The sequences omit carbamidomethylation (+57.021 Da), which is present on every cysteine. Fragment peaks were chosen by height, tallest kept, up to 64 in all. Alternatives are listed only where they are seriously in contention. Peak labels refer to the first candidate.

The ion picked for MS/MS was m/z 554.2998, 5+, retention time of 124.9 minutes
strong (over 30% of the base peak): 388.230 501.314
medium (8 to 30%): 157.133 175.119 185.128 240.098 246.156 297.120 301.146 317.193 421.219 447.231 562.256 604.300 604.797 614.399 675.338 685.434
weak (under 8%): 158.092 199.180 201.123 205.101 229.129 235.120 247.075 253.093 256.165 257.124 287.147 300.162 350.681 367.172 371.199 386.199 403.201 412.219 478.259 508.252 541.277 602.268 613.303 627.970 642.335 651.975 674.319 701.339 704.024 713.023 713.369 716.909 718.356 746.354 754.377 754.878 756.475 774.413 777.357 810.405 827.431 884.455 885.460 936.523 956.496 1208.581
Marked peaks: [(175.12, "y1"), (246.16, "y2"), (317.19, "y3"), (388.23, "y4"), (501.31, "y5"), (614.40, "y6"), (685.43, "y7"), (756.48, "y8"), (257.12, "b2"), (718.36, "b7"), (613.30, "b12++"), (158.09, "y1-NH3"), (240.10, "b2-NH3"), (297.12, "b3-NH3"), (367.17, "b4-H2O"), (602.27, "b6-NH3"), (301.15, "b6-H2O++"), (701.34, "b7-NH3"), (350.68, "b7-H2O++"), (386.20, "b8-H2O++"), (885.46, "b9-NH3"), (956.50, "b10-NH3"), (478.26, "b10-H2O++"), (1208.58, "b12-NH3"), (604.30, "b12-H2O++"), (604.80, "b12-NH3++"), (746.35, "b15-NH3++"), (810.41, "b16-NH3++"), (229.13, "a2"), (157.13, "internal AL-CO"), (185.13, "internal AL"), (235.12, "internal PH"), (253.09, "internal HD"), (256.17, "internal ALA"), (412.22, "internal PEGK"), (674.32, "internal PEGKFD")]
Assignment: QQGAPHVALAHDPEGKFDLAALIAAAR
Confidence: 90%
Modifications: none
Theoretical neutral mass: 2766.4565 Da
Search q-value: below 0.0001
Protein match: Carbamoyl phosphate synthase small chain (carA, Q5LTN6)
Protein's organism: Ruegeria pomeroyi

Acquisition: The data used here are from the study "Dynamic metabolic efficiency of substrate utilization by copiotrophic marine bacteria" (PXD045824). Organisms in this study: Alteromonas macleodii and Ruegeria pomeroyi DSS-3. Sample conditions: strain: DSS-3; material: cells; medium: glucose + acetate. The sample was digested using trypsin. The experiment used Orbitrap Fusion as its mass spectrometer.